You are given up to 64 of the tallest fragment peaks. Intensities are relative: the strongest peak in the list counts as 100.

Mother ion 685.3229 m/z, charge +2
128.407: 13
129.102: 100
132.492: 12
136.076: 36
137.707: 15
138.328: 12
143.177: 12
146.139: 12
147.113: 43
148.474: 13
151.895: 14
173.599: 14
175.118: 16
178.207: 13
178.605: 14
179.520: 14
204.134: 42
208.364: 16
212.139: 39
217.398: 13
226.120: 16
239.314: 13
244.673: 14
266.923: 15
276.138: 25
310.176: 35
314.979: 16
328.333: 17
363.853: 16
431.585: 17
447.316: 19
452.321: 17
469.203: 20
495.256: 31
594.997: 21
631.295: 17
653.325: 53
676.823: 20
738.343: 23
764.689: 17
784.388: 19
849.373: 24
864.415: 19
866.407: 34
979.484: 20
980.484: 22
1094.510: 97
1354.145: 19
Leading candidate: M[Oxidation]KDLQNEANYK [confident]
Mods: oxidation on M1
Calculated monoisotopic mass: 1368.6344 Da
Precursor error: -2.3 ppm
Bonds covered: 7 of 10
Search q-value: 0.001
From protein: Beta-xylanase (Fjoh_2079, A5FI54)
Location: 59-69
Organism: Flavobacterium johnsoniae
Observed mass: 1368.631 Da
Order taken from the database: M1-K2, N6-E7, A8-N9
Ions assigned: {"129.102": "y1-H2O+", "136.076": "imm(Y)", "147.113": "y1+", "212.139": "b2-CH4SO+", "276.138": "b2+", "310.176": "y2+", "495.256": "y4+", "653.325": "precursor-CH4SO++", "738.343": "y6+", "849.373": "y7-NH3+", "866.407": "y7+", "979.484": "y8+", "980.484": "y8+ M+1", "1094.510": "y9+"}

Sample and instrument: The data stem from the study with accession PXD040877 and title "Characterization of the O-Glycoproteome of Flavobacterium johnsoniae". Species of origin: Flavobacterium johnsoniae UW101. Proteins were subjected to digestion with trypsin. These spectra were measured on Orbitrap Fusion Lumos.